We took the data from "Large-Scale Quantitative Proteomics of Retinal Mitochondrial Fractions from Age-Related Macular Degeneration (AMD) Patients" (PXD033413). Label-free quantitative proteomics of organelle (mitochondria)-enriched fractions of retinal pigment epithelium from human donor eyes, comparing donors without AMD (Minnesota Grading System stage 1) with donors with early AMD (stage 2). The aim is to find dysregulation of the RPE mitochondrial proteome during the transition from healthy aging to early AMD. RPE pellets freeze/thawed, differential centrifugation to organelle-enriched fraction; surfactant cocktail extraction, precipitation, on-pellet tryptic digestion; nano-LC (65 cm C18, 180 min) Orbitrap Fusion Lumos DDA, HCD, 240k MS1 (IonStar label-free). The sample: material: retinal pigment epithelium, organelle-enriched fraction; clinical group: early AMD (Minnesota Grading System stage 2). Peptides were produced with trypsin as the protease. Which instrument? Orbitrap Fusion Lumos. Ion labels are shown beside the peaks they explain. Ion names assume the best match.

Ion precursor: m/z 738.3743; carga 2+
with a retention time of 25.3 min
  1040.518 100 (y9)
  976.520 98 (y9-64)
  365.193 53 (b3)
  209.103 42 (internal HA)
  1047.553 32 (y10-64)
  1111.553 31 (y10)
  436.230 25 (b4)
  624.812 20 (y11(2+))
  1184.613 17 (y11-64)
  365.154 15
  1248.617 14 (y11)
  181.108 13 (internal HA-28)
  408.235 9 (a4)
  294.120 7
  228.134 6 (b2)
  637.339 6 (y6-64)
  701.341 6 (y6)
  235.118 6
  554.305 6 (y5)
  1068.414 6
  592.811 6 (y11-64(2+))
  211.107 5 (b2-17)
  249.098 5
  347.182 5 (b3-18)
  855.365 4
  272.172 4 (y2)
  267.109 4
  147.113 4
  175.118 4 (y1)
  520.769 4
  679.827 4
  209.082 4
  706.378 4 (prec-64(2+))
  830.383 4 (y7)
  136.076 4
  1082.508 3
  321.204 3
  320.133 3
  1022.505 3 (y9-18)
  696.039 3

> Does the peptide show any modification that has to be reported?
Yes, the peptide is modified: oxidation on M8.

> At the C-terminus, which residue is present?
That is arginine (R).

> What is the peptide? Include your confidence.
VQHAPLEM(+15.99)GPQPR
Conf.: 99%
Close rivals: none in contention

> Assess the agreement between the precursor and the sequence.
Error in ppm: -0.7 (calculated m/z 738.3748).